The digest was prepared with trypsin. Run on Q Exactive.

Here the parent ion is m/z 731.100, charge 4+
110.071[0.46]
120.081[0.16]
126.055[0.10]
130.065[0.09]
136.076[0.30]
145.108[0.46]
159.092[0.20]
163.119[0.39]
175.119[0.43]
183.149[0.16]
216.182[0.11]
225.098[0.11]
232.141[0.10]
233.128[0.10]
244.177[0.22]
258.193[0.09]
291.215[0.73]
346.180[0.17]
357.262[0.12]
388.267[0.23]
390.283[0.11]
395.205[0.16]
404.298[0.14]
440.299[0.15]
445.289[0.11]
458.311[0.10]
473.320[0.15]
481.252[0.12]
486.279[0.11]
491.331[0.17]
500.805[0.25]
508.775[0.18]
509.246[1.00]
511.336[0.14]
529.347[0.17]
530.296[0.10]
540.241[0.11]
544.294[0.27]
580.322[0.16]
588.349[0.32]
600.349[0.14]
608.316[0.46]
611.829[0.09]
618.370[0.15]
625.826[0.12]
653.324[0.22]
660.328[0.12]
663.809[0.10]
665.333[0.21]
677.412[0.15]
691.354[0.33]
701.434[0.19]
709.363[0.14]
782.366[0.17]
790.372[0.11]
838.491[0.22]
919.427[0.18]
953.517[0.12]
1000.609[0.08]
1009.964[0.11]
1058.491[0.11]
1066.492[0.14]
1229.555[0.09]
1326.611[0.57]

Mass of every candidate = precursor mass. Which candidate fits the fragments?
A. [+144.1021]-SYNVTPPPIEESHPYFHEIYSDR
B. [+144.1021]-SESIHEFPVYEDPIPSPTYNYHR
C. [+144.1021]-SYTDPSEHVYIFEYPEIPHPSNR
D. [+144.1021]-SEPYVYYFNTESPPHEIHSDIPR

[+144.1021]-SYNVTPPPIEESHPYFHEIYSDR, labeled A. Per candidate, the matched b and y ions number 16 for A, 2 for B, 3 for C and 2 for D.

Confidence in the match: 99%
Annotated peaks:
ion	m/z
y1 +R	175.12
y4 +YSD	540.24
y5 +I	653.32
y6 +E	782.37
y7 +H	919.43
y8 +F	1066.49
y9 +Y	1229.56
y10 +P	1326.61
y10++	663.81
y16++	1009.96
y17++ +P	1058.49
b1 +[+144.1021]-S	232.14
b2 +Y	395.21
b3 +N	509.25
b4 +V	608.32
b5 +T	709.36
b5-H2O	691.35
a3	481.25
a4	580.32
SH internal	225.10
immonium H	110.07
immonium F	120.08
immonium Y	136.08
tag ion	145.11